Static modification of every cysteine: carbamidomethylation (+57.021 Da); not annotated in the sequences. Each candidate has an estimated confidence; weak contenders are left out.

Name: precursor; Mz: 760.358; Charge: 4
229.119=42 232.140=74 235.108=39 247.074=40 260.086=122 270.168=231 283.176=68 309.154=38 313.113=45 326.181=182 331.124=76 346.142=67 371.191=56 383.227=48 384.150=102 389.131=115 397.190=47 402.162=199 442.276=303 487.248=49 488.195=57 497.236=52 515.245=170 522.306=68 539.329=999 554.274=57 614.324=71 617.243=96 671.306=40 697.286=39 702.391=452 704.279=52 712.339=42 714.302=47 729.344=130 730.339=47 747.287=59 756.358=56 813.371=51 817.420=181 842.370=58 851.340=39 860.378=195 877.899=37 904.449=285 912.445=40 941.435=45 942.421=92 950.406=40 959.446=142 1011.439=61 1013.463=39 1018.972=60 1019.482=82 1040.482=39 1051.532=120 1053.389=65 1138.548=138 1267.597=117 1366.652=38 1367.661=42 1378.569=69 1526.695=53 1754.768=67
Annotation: y2 +GR 232.140 | y4 +PL 442.276 | y5 +P 539.329 | y5++ 270.168 | y6 +Y 702.391 | y7 +D 817.420 | y8 +S 904.449 | y10 +SF 1138.548 | y11 +E 1267.597 | y12 +V 1366.652 | y13 +C 1526.695 | y15 +PM 1754.768 | y15++ 877.899 | y18++ +PGK[+43.0058] 1040.482 | b3 +SGD 260.086 | b4 +A 331.124 | b5 +A 402.162 | b6 +I 515.245 | b8 +VD 729.344 | b9 +M 860.378 | b10 +V 959.446 | y5-NH3 522.306 | b4-H2O 313.113 | b5-H2O 384.150 | b6-H2O 497.236 | b9-H2O 842.370 | b10-H2O 941.435 | b18-NH3++ 942.421 | a6 487.248 | internal VE 229.119 | internal SF 235.108 | internal DM 247.074 | internal PGK[+43.0058] 326.181 | internal VDM 346.142 | internal DAAI 371.191 | internal PMC 389.131 | internal PMCV 488.195 | internal PGK[+43.0058]PM 554.274 | internal PMCVE 617.243 | internal PGK[+43.0058]PMC 714.302 | y12 iso1 1367.661
Top hit: SGDAAIVDMVPGK[+43.0058]PMCVESFSDYPPLGR - very high
PTMs: carbamylation on K13
Intensity explained: 81%

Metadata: Sample organism: Homo sapiens. Sample conditions: strain: LoVo. The digestion used trypsin. Note that fragmentation was by HCD.